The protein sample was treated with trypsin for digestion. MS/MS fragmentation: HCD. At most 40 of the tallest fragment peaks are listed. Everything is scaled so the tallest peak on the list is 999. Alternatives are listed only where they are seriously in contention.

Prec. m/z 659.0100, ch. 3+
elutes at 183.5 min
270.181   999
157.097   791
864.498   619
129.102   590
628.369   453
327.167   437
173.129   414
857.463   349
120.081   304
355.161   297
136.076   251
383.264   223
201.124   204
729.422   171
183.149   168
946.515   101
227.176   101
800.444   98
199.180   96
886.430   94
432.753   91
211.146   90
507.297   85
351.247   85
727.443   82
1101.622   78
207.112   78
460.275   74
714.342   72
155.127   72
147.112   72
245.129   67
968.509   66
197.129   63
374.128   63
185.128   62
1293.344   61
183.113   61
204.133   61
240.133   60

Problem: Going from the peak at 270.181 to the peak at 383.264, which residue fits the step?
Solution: Observed difference: 113.083. Matching residue: leucine or isoleucine (L/I). Residue mass: 113.084.

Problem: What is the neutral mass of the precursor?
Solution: 1974.008 Da, which is the difference m/z − 1.00728 multiplied by 3.

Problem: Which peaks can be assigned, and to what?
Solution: imm. F 120.081, a1 129.102, y1 147.112, b1 157.097, internal AI 185.128, internal LL-28 199.180, internal LL 227.176, internal PAA 240.133, b2 270.181, internal GATP 327.167, internal SDGN 374.128, b3 383.264, y4 460.275, y6 628.369, y15-18(2+) 714.342, y7 729.422, y8 800.444, y9 857.463, b8-17 886.430, y10-17 968.509

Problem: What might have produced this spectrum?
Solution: [+43.0058]-LLLFSDGNSQGATPAAIEK - confident, 99%